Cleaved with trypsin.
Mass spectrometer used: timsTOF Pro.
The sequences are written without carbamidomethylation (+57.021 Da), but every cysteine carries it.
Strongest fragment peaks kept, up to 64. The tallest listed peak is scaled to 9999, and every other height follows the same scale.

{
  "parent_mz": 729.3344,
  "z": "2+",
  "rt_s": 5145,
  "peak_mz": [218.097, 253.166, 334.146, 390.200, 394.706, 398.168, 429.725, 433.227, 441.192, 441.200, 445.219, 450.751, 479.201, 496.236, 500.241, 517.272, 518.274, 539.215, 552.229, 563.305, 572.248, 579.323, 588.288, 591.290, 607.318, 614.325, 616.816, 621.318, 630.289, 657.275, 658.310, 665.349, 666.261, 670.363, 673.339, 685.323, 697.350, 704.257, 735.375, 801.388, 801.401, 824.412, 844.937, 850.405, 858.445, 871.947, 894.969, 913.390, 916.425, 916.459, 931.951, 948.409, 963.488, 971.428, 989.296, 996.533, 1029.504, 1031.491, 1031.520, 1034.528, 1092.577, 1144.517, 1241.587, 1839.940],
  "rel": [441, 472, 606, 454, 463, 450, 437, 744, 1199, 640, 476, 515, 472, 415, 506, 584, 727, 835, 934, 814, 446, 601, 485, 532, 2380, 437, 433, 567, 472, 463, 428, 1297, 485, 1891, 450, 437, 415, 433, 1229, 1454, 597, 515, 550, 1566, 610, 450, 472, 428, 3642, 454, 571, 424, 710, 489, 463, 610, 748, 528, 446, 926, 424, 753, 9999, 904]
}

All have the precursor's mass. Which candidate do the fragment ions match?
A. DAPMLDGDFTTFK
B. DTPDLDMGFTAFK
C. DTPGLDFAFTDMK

Answer: B

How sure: 99%
Fragment matches: {"441.200": "internal PDLD", "657.275": "b6", "670.363": "y6", "801.401": "y7", "916.425": "y8", "1029.504": "y9", "1144.517": "y10", "1241.587": "y11"}